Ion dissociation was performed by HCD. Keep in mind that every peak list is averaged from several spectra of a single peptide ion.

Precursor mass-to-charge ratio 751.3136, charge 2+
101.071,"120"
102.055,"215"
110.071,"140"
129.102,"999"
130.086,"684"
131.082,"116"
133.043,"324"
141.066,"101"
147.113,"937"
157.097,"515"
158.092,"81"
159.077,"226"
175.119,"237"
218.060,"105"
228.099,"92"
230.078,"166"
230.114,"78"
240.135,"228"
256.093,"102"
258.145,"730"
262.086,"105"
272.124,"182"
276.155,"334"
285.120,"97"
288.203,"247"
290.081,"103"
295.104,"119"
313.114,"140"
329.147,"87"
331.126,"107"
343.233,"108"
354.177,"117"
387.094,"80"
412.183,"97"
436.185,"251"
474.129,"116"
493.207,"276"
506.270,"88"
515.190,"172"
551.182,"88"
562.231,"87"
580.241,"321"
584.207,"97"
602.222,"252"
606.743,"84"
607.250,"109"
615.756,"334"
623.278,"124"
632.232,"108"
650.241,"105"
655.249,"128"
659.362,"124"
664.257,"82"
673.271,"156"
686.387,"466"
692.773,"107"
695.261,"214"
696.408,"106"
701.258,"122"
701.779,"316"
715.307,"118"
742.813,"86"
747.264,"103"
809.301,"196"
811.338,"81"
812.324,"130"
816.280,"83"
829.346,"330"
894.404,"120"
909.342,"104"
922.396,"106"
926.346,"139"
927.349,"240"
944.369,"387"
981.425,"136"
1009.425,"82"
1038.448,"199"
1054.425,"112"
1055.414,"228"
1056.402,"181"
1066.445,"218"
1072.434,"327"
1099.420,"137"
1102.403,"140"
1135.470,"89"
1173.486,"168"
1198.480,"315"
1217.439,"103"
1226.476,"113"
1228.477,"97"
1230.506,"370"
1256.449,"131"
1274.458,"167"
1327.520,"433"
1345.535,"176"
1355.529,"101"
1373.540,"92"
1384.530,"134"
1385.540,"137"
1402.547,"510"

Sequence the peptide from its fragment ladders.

Since the precursor at m/z 751.3136 has charge 2+, its neutral mass is 1500.613 Da.

The y-ion series, read from the C-terminus, with a start of 19.018 (water plus a proton):
y1 147.113: +128.095 = K
y2 276.155: +129.042 = E
y? 436.185: +160.030 = possibly C + G (order not shown)
y? 493.207: +57.022 = G
y? 580.241: +87.034 = S
y? 944.369: +364.128 = unidentified residues
y? 1072.434: +128.065 = Q
y? 1173.486: +101.052 = T
y? 1230.506: +57.020 = G
y? 1345.535: +115.029 = D
y? 1402.547: +57.012 = G
End of the y ladder to MH+: 99.07 = V

b ions in order from the N-terminus, measured from a proton (1.007):
b? 157.097: +156.090 = possibly R, or G + V (order not shown)
b? 272.124: +115.027 = D
b? 329.147: +57.023 = G
b? 695.261: +366.114 = unidentified residues
b? 809.301: +114.040 = N
b? 922.396: +113.095 = L/I
b? 1009.425: +87.029 = S
b? 1066.445: +57.020 = G
b? 1226.476: +160.031 = possibly C + G (order not shown)
b? 1355.529: +129.053 = E
(MH+ - H2O) less the final b ion: 128.08 = K

Between the cleavages of b 695.261 and y 944.369, by the precursor mass: 137.00 = D(+21.98)

Combined: VGDGTQD[Cation:Na]NLSG{160.031}EK. These steps give only the mass of each gap. L = Leu or Ile.

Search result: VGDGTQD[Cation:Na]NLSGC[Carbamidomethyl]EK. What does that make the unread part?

160.031 = C[Carbamidomethyl] (calculated 160.031)
The peptide's calculated mass is 1500.613 Da.

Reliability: confident
Explained peaks: 129.10 (a2), 147.11 (y1), 258.15 (y2-H2O), 130.09 (y1-NH3), 157.10 (b2), 1402.55 (y13), 1327.52 (y12-H2O), 944.37 (y8), 1230.51 (y11), 276.16 (y2), 615.76 (y11 2+), 1072.43 (y9), 133.04 (immonium C(cam)), 580.24 (y5), 701.78 (y13 2+), 1198.48 (a12), 493.21 (y4), 436.19 (y3), 927.35 (y8-NH3), 1055.41 (y9-NH3), 159.08 (internal GT), 1066.45 (b11), 102.06 (immonium E), 695.26 (b7), 1038.45 (a11), 809.30 (b8), 272.12 (b3), 1056.40 (y9-NH3 isotope), 1345.54 (y12), 1173.49 (y10), 230.08 (internal GDG), 673.27 (y12 2+), 1385.54 (y13-NH3), 981.43 (a10), 1384.53 (y13-H2O), 894.40 (a9), 101.07 (immonium Q), 131.08 (internal GT-CO), 1226.48 (b12), 1054.43 (y9-H2O), 607.25 (y11-NH3 2+), 331.13 (internal GDGT), 692.77 (y13-H2O 2+), 922.40 (b9), 218.06 (internal GC[Carbamidomethyl]), 262.09 (internal C[Carbamidomethyl]E-CO), 290.08 (internal C[Carbamidomethyl]E), 141.07 (internal GT-H2O), 1355.53 (b13), 412.18 (b5-H2O), 562.23 (y5-H2O), 329.15 (b4), 606.74 (y11-H2O 2+), 664.26 (y12-H2O 2+), 1009.43 (b10), 230.11 (internal TQ)